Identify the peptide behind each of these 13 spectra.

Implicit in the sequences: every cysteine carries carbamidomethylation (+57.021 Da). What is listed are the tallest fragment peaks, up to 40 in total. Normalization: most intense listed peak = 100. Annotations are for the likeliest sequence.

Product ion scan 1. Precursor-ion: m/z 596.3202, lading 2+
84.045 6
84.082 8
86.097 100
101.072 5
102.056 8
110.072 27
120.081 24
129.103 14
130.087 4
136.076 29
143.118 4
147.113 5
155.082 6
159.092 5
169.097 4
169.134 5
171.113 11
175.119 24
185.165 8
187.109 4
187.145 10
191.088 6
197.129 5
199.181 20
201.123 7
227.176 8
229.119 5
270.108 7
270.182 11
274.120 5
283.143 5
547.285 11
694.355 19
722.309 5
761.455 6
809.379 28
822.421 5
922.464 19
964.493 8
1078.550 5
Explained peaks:
* 86.10 = imm L/I
* 809.38 = y7
* 120.08 = imm F
* 175.12 = y1
* 922.46 = y8
* 694.36 = y6
* 270.18 = b3
* 547.29 = y5
* 171.11 = b2
* 201.12 = int TV
* 1078.55 = y10
* 229.12 = int LD
* 143.12 = a2
Putative IDs: {"LGVLDFGTVDR": "near certain"}

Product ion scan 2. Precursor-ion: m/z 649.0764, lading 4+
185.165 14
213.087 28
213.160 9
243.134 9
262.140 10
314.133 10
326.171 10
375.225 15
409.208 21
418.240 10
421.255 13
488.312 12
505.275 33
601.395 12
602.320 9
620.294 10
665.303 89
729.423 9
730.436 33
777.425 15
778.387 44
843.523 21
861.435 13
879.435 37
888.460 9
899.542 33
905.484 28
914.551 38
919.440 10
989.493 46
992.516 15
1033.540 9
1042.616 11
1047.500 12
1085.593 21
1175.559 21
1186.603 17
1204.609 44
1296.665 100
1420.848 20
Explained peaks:
* 665.30 = y6
* 778.39 = y7
* 1204.61 = y11
* 879.44 = y8
* 505.28 = y5
* 1175.56 = b13
* 992.52 = y9
* 1047.50 = b11
* 326.17 = int PDL
* 314.13 = int TPD
* 418.24 = y4
* 620.29 = int PAAGHW
* 919.44 = b9
Putative IDs: {"DAPAAGHWLAGAGITPDLTLCSTAAR": "very likely"}

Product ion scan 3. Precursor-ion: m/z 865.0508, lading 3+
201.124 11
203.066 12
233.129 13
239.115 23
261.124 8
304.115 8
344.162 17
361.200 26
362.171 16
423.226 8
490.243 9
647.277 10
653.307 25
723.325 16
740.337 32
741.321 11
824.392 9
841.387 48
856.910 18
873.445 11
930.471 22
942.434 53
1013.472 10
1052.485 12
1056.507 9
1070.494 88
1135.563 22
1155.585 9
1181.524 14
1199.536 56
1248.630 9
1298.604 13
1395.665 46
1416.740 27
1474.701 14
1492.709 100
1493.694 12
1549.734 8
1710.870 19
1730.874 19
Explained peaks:
* 1492.71 = y13
* 1070.49 = y9
* 1199.54 = y10
* 942.43 = y7
* 841.39 = y6
* 1395.67 = y12
* 740.34 = y5
* 361.20 = y2
* 653.31 = y4
* 344.16 = int TPY-H2O
* 362.17 = int TPY
* 1181.52 = y10-H2O
* 1474.70 = y13-H2O
* 233.13 = int PY-CO
* 1298.60 = y11
* 203.07 = b2
* 1052.49 = y9-H2O
* 1013.47 = y8
* 490.24 = y3
* 261.12 = int PY
* 304.12 = b3
* 1549.73 = y14
* 423.23 = int PPVE
Putative IDs: {"SDTPYTYTDGPPVEGATTSYEWR": "near certain"}

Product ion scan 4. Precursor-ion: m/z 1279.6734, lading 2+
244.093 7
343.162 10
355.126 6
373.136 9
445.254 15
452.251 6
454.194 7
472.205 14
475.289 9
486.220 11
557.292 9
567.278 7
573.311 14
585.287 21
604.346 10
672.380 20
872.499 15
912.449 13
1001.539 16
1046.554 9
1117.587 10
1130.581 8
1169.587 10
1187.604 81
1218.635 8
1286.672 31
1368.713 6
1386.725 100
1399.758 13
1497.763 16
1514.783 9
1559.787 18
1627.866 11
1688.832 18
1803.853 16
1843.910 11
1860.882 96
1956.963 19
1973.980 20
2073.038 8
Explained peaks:
* 1386.73 = y15
* 1497.76 = y16-NH3
* 1627.87 = y17
* 1117.59 = y12
* 475.29 = y5
* 1046.55 = y11
* 1514.78 = y16
* 1218.64 = y13
* 1368.71 = y15-H2O
Putative IDs: {"SISLSLNSELQPATASGEQAVSAVAK": "very likely"}

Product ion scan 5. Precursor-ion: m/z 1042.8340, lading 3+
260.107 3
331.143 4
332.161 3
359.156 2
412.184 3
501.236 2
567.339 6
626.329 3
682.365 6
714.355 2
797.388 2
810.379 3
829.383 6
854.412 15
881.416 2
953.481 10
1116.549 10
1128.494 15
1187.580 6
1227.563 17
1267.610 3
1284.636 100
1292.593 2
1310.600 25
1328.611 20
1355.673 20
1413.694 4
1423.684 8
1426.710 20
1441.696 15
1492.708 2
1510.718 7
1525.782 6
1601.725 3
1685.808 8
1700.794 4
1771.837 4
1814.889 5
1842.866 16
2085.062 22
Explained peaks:
* 1284.64 = y12
* 1310.60 = b14-H2O
* 1328.61 = b14
* 1355.67 = y13
* 1426.71 = y14
* 1227.56 = b13
* 1842.87 = b19
* 1441.70 = b15
* 1128.49 = b12
* 854.41 = y8
* 1116.55 = y10
* 953.48 = y9
* 1423.68 = b15-H2O
* 1685.81 = y16
* 567.34 = y5
* 682.37 = y6
* 829.38 = b9
* 1187.58 = y11
* 1525.78 = y15
* 331.14 = int CVA
* 1413.69 = a15
* 1771.84 = b18
* 1700.79 = b17
* 332.16 = int PAY
* 412.18 = b5-H2O
* 1601.73 = b16
* 1267.61 = y12-NH3
* 260.11 = int CV
* 797.39 = y7
* 714.36 = b8
* 501.24 = b6
* 359.16 = b4
Putative IDs: {"DAATAAGRDPSDVTICVAAPAYVGDDLAHAR": "near certain"}

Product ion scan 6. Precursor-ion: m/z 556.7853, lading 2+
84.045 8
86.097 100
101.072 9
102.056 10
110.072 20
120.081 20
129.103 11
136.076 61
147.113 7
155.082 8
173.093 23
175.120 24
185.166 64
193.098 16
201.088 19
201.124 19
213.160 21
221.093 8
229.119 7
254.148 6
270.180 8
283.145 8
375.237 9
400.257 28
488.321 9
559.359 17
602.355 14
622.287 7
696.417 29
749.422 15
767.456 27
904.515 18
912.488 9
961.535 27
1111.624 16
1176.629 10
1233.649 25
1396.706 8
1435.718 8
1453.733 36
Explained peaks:
* 136.08 = imm Y
* 400.26 = y4
* 173.09 = a2
* 120.08 = imm F
* 201.09 = b2
* 749.42 = y7
* 602.36 = y6
* 129.10 = y1-H2O
* 102.06 = imm E
* 912.49 = y8
* 84.05 = imm E-H2O
* 147.11 = y1
Putative IDs: {"AEYFTTPGVK": "near certain"}

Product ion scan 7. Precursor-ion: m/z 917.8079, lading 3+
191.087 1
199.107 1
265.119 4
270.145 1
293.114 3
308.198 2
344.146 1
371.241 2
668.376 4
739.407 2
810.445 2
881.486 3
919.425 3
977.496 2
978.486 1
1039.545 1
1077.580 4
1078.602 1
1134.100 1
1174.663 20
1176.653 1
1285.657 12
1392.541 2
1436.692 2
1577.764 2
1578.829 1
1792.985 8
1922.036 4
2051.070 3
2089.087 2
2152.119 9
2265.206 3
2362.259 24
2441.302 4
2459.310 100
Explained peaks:
* 2459.31 = y23
* 2362.26 = y22
* 1174.66 = y12
* 2152.12 = y20
* 1792.99 = y17
* 1922.04 = y18
* 2441.30 = y23-H2O
* 668.38 = y6
* 265.12 = a2
* 2051.07 = y19
* 2265.21 = y21
* 293.11 = b2
* 881.49 = y9
* 371.24 = y3
* 739.41 = y7
* 1577.76 = b13
* 810.45 = y8
* 308.20 = int PPI
Putative IDs: {"YEPPITEEPVRHEPPVAAAPAEPVR": "near certain"}

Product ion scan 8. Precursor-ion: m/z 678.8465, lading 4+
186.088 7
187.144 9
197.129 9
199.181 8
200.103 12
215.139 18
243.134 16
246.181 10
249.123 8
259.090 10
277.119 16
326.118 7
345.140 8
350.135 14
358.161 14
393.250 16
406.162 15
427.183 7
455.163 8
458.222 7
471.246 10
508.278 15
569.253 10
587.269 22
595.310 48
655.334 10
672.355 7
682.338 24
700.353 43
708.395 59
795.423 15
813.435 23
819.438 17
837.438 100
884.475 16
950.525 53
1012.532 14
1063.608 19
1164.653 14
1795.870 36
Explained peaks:
* 837.44 = y7
* 708.40 = y6
* 950.53 = y8
* 595.31 = y5
* 700.35 = b6
* 682.34 = b6-H2O
* 813.44 = b7
* 587.27 = b5
* 1063.61 = y9
* 215.14 = b2
* 393.25 = y3
* 884.48 = b8
* 277.12 = int FE
* 243.13 = int EL
* 795.42 = b7-H2O
* 508.28 = y4
* 406.16 = int FEE
* 1164.65 = y10
* 350.14 = int SDF
* 1012.53 = b9
* 358.16 = int DEL
* 200.10 = int AQ
* 569.25 = b5-H2O
* 471.25 = int DELL
* 246.18 = y2
* 187.14 = a2
* 197.13 = y3++
* 249.12 = int FE-CO
* 345.14 = int TQD
* 458.22 = b4
* 672.36 = a6
Putative IDs: {"LTQDELLAQFEEMTLIELSDFVK": "near certain"}

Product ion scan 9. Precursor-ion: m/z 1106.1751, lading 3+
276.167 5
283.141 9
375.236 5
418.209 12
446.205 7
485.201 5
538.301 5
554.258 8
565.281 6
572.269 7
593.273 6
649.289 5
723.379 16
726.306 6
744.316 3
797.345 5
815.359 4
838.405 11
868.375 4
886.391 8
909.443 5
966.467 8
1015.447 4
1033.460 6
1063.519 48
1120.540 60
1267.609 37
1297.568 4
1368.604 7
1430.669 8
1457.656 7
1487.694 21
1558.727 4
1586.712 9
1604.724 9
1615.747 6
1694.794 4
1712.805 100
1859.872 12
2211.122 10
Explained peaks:
* 1712.81 = y17
* 1120.54 = y11
* 1063.52 = y10
* 1267.61 = y12
* 1487.69 = y14
* 723.38 = y6
* 1859.87 = y18
* 838.41 = y7
* 283.14 = int PGAG
* 1586.71 = b19-H2O
* 1604.72 = b19
* 1430.67 = y13
* 966.47 = y9
* 554.26 = b7-H2O
* 1457.66 = b18
* 1368.60 = b17-H2O
* 572.27 = b7
* 446.21 = int PGAGY
* 1615.75 = y16
* 593.27 = int PGAGYF
* 485.20 = int PGGGTD
* 538.30 = y4
* 276.17 = y2
* 909.44 = y8
* 375.24 = y3
* 1297.57 = b16-H2O
* 1558.73 = y15
* 1694.79 = y17-H2O
Putative IDs: {"GLADGGTPGGGTDTGTAAFPGAGYFGPGADNAYVTR": "very likely"}

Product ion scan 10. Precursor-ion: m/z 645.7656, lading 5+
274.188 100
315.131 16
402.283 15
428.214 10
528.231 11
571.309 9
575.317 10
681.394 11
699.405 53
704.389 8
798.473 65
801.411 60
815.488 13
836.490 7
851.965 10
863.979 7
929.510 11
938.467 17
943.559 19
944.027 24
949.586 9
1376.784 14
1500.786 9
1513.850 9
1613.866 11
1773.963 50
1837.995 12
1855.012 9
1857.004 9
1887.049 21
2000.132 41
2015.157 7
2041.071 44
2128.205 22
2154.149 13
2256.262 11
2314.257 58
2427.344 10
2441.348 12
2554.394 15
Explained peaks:
* 274.19 = y2
* 798.47 = b8
* 801.41 = y7
* 2314.26 = y21
* 699.41 = b7
* 1773.96 = y16
* 2000.13 = y18
* 944.03 = y17++
* 2128.21 = y19
* 1887.05 = y17
* 938.47 = y8
* 315.13 = int GEQ
* 528.23 = int PEVSD
* 681.39 = b7-H2O
* 2427.34 = y22
* 428.21 = int LGEQ
* 575.32 = y5
* 851.97 = y15++
Putative IDs: {"KLVEASAVLGEQLLAGLRPLLDHPEVSDVR": "very likely"}

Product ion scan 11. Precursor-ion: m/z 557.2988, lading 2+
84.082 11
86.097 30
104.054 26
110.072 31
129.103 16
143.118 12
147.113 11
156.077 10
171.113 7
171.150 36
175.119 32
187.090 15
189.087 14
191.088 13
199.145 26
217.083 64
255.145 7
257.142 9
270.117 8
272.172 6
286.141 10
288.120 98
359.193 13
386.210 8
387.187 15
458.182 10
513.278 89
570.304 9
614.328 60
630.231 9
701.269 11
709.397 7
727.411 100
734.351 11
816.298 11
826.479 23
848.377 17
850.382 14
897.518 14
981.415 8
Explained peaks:
* 727.41 = y7
* 288.12 = b3
* 513.28 = y5
* 217.08 = b2
* 614.33 = y6
* 175.12 = y1
* 86.10 = imm L/I
* 826.48 = y8
* 387.19 = b4
* 897.52 = y9
* 189.09 = a2
* 359.19 = a4
* 143.12 = int AV-CO
* 286.14 = int DAV
* 257.14 = y5++
* 709.40 = y7-H2O
* 255.15 = y2-NH3
* 171.11 = int AV
* 272.17 = y2
Putative IDs: {"TDAVLTPGSPR": "near certain"}

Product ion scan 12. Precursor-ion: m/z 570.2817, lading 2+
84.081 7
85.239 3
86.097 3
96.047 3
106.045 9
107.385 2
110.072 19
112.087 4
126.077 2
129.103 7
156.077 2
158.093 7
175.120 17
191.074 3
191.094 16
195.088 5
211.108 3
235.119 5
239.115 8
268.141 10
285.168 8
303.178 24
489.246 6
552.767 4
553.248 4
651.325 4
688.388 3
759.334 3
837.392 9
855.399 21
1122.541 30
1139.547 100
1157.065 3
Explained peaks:
* 303.18 = y3
* 855.40 = y9
* 175.12 = y1
* 268.14 = b2-NH3
* 837.39 = b8
* 285.17 = b2
* 158.09 = y1-NH3
* 489.25 = y5
* 651.33 = b6
* 112.09 = imm R-NH3
Putative IDs: {"QRPGPDADGAR": "very likely"}

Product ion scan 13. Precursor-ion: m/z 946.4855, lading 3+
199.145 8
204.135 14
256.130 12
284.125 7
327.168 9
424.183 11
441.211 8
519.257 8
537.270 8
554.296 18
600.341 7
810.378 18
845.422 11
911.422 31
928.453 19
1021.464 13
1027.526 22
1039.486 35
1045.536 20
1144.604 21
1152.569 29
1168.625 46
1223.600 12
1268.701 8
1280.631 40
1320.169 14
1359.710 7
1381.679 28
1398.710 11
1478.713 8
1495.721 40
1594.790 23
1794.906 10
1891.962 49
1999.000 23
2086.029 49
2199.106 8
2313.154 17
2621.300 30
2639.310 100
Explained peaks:
* 2639.31 = y26
* 2086.03 = y20
* 1495.72 = y14
* 1280.63 = y12
* 1039.49 = y9
* 911.42 = y8
* 2621.30 = y26-H2O
* 1152.57 = y10
* 1381.68 = y13
* 1594.79 = y15
* 1999.00 = y19
* 1144.60 = b12
* 810.38 = y7
* 554.30 = int PGTANL
* 2313.15 = y22
* 204.14 = y2
* 1320.17 = y26++
* 256.13 = int PGT
* 1223.60 = y11
* 1794.91 = y17
* 327.17 = int PGTA
* 2199.11 = y21
* 199.15 = b2
* 441.21 = int PGTAN
Putative IDs: {"VVPGTANLSGFTVVNTGAIQTGYRDDGK": "near certain"}

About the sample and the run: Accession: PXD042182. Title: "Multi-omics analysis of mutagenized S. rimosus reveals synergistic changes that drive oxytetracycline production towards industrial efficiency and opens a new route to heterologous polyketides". Sampled organism(s): Streptomyces rimosus subsp. rimosus. Digestion enzyme: trypsin. Instrument = Q Exactive HF. Fragment m/z values are singly charged equivalents where a charge could be assigned, and as recorded otherwise.